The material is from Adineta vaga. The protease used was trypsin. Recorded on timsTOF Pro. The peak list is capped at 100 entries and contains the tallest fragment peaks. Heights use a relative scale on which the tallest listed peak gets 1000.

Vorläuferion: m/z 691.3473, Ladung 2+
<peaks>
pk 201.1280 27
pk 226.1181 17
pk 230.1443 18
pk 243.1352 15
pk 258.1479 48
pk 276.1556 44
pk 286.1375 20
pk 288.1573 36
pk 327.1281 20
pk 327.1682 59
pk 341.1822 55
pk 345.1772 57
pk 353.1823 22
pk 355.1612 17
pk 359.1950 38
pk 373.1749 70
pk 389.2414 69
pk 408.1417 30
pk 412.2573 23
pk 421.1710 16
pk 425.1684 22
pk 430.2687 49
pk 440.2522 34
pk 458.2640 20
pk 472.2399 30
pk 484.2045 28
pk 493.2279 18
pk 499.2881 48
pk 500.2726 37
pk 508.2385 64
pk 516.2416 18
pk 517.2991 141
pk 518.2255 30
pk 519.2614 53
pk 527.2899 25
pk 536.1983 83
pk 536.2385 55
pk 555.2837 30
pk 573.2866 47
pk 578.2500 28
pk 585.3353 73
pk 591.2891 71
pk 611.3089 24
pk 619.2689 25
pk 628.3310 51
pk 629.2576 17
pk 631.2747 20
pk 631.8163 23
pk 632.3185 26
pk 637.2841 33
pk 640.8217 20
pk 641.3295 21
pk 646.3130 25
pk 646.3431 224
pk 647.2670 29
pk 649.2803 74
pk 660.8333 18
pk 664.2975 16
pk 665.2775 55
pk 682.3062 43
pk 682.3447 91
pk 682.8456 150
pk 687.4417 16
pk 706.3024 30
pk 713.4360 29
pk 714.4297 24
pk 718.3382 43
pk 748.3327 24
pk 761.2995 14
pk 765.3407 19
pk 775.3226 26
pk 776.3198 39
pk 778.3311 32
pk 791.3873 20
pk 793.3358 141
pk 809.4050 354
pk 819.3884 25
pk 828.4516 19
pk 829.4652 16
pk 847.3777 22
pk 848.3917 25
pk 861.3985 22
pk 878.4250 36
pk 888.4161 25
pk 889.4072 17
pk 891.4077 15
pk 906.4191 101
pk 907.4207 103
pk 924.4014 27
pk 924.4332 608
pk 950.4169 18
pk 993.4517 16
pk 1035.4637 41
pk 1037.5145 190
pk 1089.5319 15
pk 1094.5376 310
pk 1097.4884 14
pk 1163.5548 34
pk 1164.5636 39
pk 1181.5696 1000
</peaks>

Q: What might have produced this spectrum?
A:
1) TVSGLDYEQIEK	0.99

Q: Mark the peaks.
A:
- 276.1556: y2+
- 389.2414: y3+
- 517.2991: y4+
- 646.3431: y5+
- 809.4050: y6+
- 924.4332: y7+
- 1037.5145: y8+
- 519.2614: y8++
- 1094.5376: y9+
- 1181.5696: y10+
- 591.2891: y10++
- 640.8217: y11++
- 288.1573: b3+
- 345.1772: b4+
- 458.2640: b5+
- 573.2866: b6+
- 993.4517: b9+
- 258.1479: y2-H2O+
- 499.2881: y4-H2O+
- 500.2726: y4-NH3+
- 628.3310: y5-H2O+
- 791.3873: y6-H2O+
- 906.4191: y7-H2O+
- 1163.5548: y10-H2O+
- 631.8163: y11-H2O++
- 327.1682: b4-H2O+
- 440.2522: b5-H2O+
- 555.2837: b6-H2O+
- 718.3382: b7-H2O+
- 847.3777: b8-H2O+
- 430.2687: a5+
- 682.3447: p-H2O++
- 243.1352: IE internal
- 286.1375: GLD internal
- 373.1749: SGLD internal
- 408.1417: DYE internal
- 421.1710: YEQ internal
- 536.1983: DYEQ internal
- 632.3185: y11-H2O++ M+1
- 641.3295: y11++ M+1
- 682.8456: p-H2O++ M+1
- 907.4207: y7-H2O+ M+1
- 1164.5636: y10-H2O+ M+1

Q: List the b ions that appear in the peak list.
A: b3, b4, b5, b6 and b9.

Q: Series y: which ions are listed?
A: y2, y3, y4, y5, y6, y7, y8, y9, y10 and y11.